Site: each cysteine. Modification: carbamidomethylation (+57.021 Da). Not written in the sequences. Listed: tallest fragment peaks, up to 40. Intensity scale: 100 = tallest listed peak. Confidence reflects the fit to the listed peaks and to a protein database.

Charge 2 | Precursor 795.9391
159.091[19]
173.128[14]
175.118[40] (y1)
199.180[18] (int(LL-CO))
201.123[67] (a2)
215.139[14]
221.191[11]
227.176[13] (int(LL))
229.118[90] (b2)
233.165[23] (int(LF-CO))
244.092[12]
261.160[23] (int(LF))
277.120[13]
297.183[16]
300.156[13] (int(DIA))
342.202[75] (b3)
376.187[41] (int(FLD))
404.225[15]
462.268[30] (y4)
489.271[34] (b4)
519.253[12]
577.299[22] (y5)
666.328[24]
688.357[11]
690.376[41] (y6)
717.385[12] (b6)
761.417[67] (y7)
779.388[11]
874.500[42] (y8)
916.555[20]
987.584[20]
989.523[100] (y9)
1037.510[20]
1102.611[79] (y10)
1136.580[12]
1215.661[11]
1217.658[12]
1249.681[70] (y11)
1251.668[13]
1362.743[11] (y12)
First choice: DLLFLDIALDSTVR
Probability: 99%
Mods: none
Elemental formula: C72H119N17O23
Calculated mass: 1589.8665 Da
Share of listed intensity explained: 76%
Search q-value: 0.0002
Precursor neutral mass: 1589.864 Da
Residues whose order the peaks leave open: D1-L2, S11-V13

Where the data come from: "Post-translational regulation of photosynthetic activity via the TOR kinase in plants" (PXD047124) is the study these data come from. Taxon: Nicotiana benthamiana. Recorded for this sample: material: leaf; treatment: biotin labelling; time: 30 min; extract: streptavidin enrichment of biotinylated proteins. enzyme=trypsin. Mass spectrometer: Q Exactive. Fragmentation method: HCD.